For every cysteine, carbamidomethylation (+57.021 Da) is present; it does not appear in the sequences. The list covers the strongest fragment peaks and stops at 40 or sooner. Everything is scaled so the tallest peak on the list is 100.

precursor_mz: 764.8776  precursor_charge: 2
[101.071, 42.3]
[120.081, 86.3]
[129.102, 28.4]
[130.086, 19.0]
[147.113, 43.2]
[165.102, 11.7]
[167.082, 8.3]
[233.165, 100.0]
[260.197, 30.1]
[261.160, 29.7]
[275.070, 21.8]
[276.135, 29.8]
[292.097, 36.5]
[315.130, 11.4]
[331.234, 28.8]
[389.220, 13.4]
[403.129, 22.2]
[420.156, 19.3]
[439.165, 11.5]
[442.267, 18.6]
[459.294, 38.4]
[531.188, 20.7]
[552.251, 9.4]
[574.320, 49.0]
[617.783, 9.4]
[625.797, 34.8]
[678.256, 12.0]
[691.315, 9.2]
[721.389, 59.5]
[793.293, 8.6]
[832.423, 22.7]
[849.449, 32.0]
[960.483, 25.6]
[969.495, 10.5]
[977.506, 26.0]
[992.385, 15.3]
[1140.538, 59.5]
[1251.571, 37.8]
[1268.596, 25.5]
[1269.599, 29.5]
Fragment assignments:
m/z 147.11: y1 +K
m/z 260.20: y2 +L
m/z 331.23: y3 +A
m/z 459.29: y4 +Q
m/z 574.32: y5 +D
m/z 721.39: y6 +F
m/z 849.45: y7 +Q
m/z 977.51: y8 +Q
m/z 1140.54: y9 +M(diox)
m/z 1268.60: y10 +Q
m/z 261.16: b2 +LF
m/z 389.22: b3 +Q
m/z 552.25: b4 +M(diox)
m/z 129.10: y1-H2O
m/z 130.09: y1-NH3
m/z 442.27: y4-NH3
m/z 832.42: y7-NH3
m/z 960.48: y8-NH3
m/z 625.80: y10-H2O^2
m/z 233.17: a2
m/z 276.14: int(FQ)
m/z 292.10: int(QM(diox))
m/z 315.13: int(DQA)
m/z 420.16: int(QM(diox)Q)
m/z 439.17: int(FQM(diox))
m/z 101.07: imm. Q
m/z 120.08: imm. F
m/z 1269.60: y10 M+1
Interpretation: LFQM(diox)QQFDQALK
Posterior probability: 0.90
Modified residues: dioxidation on M4
Chemical formula: C68H105N17O21S
Share of listed intensity explained: 84%
Cleavages seen: 10 of 11
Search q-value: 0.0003
Precursor neutral mass: 1527.741 Da

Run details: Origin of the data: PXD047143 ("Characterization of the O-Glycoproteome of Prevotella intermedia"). The sample originates from Prevotella intermedia ATCC 25611 = DSM 20706. Sample details: strain: ATCC 25611. Enzyme: trypsin. Tandem mass spectra were obtained on Orbitrap Fusion Lumos.